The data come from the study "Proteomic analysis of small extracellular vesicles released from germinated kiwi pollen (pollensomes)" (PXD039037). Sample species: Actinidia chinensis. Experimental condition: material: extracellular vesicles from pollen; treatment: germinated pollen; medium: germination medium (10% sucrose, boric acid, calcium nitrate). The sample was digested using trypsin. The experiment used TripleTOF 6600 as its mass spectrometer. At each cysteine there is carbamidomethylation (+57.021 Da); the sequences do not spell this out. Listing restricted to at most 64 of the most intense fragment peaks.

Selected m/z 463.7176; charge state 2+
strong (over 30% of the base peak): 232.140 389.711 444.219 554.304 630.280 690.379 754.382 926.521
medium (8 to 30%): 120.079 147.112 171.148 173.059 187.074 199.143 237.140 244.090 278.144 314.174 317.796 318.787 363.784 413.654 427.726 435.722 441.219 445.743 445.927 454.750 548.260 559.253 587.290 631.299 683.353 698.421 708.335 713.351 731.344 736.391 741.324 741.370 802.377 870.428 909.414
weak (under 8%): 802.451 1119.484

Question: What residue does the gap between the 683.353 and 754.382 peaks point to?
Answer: The step is 71.029; alanine (A) has residue mass 71.037 and matches it.

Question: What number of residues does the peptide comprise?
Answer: Residues: 8.

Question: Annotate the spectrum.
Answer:
y(1): 147.112
y(3): 441.219
y(4): 554.304
y(5): 683.353
y(6): 754.382
b(2): 173.059
b(3): 244.090
internal AEI: 314.174

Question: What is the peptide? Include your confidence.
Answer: GDAEIYMK
Chance of being right: 99%

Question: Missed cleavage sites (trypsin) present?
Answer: There are none.